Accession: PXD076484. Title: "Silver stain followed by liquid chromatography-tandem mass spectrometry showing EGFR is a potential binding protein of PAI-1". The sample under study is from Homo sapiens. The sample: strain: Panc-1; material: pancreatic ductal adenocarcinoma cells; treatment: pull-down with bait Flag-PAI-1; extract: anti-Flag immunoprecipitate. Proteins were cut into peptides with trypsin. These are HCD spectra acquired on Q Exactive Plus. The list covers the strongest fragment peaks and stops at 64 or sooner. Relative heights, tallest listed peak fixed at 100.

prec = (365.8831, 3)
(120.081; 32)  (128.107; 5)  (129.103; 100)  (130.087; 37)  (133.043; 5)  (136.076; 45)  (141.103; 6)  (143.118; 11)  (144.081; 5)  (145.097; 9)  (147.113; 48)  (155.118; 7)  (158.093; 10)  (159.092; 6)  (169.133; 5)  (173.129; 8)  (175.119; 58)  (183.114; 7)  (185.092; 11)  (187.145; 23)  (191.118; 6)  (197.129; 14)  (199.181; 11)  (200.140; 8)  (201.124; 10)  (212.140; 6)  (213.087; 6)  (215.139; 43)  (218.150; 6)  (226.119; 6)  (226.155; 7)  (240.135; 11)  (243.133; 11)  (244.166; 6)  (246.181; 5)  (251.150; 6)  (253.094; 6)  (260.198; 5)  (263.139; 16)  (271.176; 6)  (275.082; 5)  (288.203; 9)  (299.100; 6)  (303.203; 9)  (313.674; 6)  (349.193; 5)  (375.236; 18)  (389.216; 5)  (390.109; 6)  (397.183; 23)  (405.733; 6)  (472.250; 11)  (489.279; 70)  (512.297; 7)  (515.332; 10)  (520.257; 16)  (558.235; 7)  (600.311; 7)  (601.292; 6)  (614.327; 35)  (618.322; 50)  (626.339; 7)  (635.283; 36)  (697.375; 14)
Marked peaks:
  175.119 y1
  288.203 y2
  375.236 y3
  512.297 y4
  626.339 y5
  313.674 y5(2+)
  697.375 y6
  349.193 y6(2+)
  405.733 y7(2+)
  158.093 y1-NH3
  271.176 y2-NH3
  145.097 a2
Candidate sequences:
#1 ATLLANHSLR 90%
Error: +7.1 ppm | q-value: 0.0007 | Protein's organism: Homo sapiens | Observed mass: 1094.627 Da | Peptide ends: one end was not made by the enzyme | Order taken from the database: A1-L3